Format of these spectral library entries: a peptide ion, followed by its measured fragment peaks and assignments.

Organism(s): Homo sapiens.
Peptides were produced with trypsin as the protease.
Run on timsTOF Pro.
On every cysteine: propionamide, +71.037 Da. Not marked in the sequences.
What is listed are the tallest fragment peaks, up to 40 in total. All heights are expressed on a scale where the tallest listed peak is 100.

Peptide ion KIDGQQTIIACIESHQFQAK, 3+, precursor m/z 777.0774
286.142 24
357.215 46 b3
377.201 19 b7-H2O^2+
385.187 20
385.212 26
409.222 14
458.259 26
470.299 16
470.758 19
493.280 22 y4
498.292 40
567.317 29
604.318 12 y5-NH3
631.305 18 y10^2+
670.354 17 b6
729.361 100
753.384 24 b7-H2O
758.395 26 y6
768.376 16
769.407 13
771.398 36 b7
826.470 13
839.416 17
840.398 37
845.427 24 y7
857.421 36
884.480 44 b8
885.496 24
970.505 30
974.468 30 y8
1044.510 28 y18^2+
1046.022 19
1057.534 69
1068.606 38 b10
1087.547 18 y9
1088.490 19
1101.055 14 y19^2+
1170.619 46
1262.598 17
1332.630 18 y11
Confidence: 99%

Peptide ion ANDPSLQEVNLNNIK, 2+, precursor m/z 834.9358
301.113 16 b3
374.243 14 y3
396.152 36
416.195 8
450.167 8
488.286 32 y4
563.243 9
568.343 8
570.289 10 a6
575.319 8
580.272 13 b6-H2O
598.283 25 b6
601.372 11 y5
628.821 10
637.380 27
676.878 11
684.878 84 y12^2+
685.383 100 y12^2+ isotope
698.386 12 y6-NH3
705.365 11
705.913 21
715.409 53 y6
726.339 19 b7
742.403 13 y13^2+
742.889 25
814.479 36 y7
817.916 8
825.945 12
826.930 19
836.833 9
855.378 11 b8
925.942 8
943.521 48 y8
1054.554 9 y9-NH3
1071.579 46 y9
1126.594 10
1184.671 13 y10
1271.701 11 y11
1273.752 10
1274.752 10
Confidence: 99%